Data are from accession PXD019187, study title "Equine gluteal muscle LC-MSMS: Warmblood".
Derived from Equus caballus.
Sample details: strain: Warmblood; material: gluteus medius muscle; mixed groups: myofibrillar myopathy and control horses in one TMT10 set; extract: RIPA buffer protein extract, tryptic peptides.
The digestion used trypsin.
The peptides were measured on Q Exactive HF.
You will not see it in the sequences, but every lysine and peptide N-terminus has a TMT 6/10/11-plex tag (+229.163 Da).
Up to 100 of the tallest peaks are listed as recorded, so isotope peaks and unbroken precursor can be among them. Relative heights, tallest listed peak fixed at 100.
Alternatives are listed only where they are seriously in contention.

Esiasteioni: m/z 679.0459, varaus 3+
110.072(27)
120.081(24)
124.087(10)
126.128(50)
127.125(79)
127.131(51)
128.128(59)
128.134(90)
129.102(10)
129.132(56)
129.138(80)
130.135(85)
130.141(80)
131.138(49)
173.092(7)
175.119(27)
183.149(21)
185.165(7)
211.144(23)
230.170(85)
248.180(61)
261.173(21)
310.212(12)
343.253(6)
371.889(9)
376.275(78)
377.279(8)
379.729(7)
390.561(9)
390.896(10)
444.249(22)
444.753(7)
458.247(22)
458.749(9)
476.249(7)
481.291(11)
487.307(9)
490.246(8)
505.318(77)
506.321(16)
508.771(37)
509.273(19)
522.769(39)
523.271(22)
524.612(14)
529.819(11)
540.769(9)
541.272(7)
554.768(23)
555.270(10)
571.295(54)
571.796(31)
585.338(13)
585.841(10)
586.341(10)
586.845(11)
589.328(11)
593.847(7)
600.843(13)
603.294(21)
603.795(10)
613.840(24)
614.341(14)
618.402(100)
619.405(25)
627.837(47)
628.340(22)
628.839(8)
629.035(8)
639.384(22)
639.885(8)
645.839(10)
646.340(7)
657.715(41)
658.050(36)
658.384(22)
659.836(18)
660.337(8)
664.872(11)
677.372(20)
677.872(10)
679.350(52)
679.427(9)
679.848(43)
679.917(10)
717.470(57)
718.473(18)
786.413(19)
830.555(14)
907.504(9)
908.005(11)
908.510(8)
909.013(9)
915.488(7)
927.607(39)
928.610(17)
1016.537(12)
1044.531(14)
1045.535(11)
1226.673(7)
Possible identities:
1. RYGPM(ox)EEPLVIEK (prob. 99%)
Modifications: oxidation on M5
Calculated mass: 2034.1225 Da
Mass error: -3.3 ppm
Intensity explained: 58%
Backbone bonds with an ion: 7 of 12
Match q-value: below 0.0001
Neutral mass: 2034.116 Da
Stretches of unproven order: R1-E6
Ion assignments: 376.275 y1+, 505.318 y2+, 618.402 y3+, 717.470 y4+, 830.555 y5+, 927.607 y6+, 490.246 b6++, 554.768 b7++, 603.294 b8++, 659.836 b9++, 487.307 y2-H2O+, 589.328 b3-NH3+, 915.488 b6-CH4SO+, 1044.531 b7-CH4SO+, 657.715 p-CH4SO+++, 310.212 internal PLV, 230.170 tag ion, 126.128 reporter ion, 127.125 reporter ion, 127.131 reporter ion, 128.128 reporter ion, 128.134 reporter ion, 129.132 reporter ion, 129.138 reporter ion, 130.135 reporter ion, 130.141 reporter ion, 131.138 reporter ion, 377.279 y1+ M+1, 506.321 y2+ M+1, 555.270 b7++ M+1, 603.795 b8++ M+1, 619.405 y3+ M+1, 658.050 p-CH4SO+++ M+1, 658.384 p-CH4SO+++ M+2, 660.337 b9++ M+1, 718.473 y4+ M+1, 928.610 y6+ M+1, 1045.535 b7-CH4SO+ M+1